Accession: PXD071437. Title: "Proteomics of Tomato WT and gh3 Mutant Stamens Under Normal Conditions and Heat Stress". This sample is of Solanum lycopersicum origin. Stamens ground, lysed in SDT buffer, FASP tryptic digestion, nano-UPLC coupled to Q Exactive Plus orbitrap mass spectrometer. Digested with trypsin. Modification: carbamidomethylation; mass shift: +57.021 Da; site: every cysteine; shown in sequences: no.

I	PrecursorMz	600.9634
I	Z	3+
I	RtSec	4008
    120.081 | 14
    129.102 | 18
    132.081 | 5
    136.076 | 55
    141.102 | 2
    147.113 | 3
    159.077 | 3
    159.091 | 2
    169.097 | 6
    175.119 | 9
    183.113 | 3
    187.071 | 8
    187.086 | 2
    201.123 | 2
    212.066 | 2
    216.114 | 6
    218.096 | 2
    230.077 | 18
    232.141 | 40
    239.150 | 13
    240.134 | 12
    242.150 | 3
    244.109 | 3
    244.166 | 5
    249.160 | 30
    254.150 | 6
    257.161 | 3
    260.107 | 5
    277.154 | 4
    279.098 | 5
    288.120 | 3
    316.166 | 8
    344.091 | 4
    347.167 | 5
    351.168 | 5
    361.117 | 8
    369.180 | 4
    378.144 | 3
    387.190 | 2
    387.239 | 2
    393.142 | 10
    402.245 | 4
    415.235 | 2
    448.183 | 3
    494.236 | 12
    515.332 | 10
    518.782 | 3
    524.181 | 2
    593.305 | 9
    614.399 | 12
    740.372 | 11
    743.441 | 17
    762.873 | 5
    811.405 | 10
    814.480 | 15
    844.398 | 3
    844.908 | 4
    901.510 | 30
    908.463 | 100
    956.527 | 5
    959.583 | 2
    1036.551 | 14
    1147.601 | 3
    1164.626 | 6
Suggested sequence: IYDNMQKPAFVFDGR (0.99)
Mods: none
Elemental formula: C82H121N21O23S
Precursor error: +1.0 ppm
Cleavages seen: 12 of 14
Precursor neutral mass: 1799.868 Da
Peaks accounted for:
120.081  immonium F
136.076  immonium Y
141.102  int(PA-CO)
169.097  int(PA)
175.119  y1
230.077  int(DN)
232.141  y2
249.160  a2
257.161  int(QK)
260.107  int(MQ)
277.154  b2
279.098  int(YD)
316.166  int(PAF)
347.167  y3
361.117  int(DNM)
393.142  int(YDN)
415.235  int(PAFV)
494.236  y4
518.782  y9²⁺
524.181  int(YDNM)
593.305  y5
740.372  y6
762.873  y13²⁺
811.405  y7
844.398  y14²⁺
908.463  y8
1036.551  y9
1164.626  y10
Likely interfering peptide: EGISAEVINLR (2+, m/z 600.83): b2 187.071, b4 387.190, y3 402.245, y4 515.332, y5 614.399, y6 743.441, y7 814.480, y8 901.510